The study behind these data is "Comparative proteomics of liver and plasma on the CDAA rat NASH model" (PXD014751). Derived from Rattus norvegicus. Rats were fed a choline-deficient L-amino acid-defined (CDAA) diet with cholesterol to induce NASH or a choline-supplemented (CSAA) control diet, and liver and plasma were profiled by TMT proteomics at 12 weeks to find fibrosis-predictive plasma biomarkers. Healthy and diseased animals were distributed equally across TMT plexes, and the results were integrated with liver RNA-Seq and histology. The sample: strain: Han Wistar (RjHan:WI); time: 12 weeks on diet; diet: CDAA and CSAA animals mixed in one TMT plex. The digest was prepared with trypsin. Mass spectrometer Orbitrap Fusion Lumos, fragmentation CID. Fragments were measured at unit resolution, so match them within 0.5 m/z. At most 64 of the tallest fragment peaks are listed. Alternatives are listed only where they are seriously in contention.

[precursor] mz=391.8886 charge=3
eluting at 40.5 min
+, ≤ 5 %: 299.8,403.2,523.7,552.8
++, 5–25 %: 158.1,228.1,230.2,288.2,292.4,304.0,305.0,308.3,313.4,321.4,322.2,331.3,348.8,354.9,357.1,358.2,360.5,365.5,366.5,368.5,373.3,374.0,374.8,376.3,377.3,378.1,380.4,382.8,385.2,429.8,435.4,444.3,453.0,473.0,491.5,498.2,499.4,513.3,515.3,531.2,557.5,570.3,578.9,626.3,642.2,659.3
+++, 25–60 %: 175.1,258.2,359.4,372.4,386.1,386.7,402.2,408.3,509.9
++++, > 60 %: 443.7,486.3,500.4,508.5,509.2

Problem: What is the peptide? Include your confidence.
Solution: (+229.16)-ERQENLR
Match confidence: 99%

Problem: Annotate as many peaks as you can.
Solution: 175.1 (y(1)), 258.2 (b(2)++), 288.2 (y(2)), 322.2 (b(3)++), 385.2 (y(3)-NH3), 386.1 (precursor-H2O+++), 386.7 (b(4)++), 402.2 (y(3)), 403.2 (y(3) 13C), 408.3 (y(6)++), 443.7 (b(5)++), 498.2 (b(2)-NH3), 500.4 (b(6)++), 515.3 (b(2)), 531.2 (y(4)), 626.3 (b(3)-NH3), 659.3 (y(5))

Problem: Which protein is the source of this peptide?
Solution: PRKC apoptosis WT1 regulator protein (Pawr, Q62627), residues 274 to 280.

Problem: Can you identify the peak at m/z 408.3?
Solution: The peak at m/z 408.3 comes from y(6)++, that is, the last 6 residues (RQENLR), charge 2+.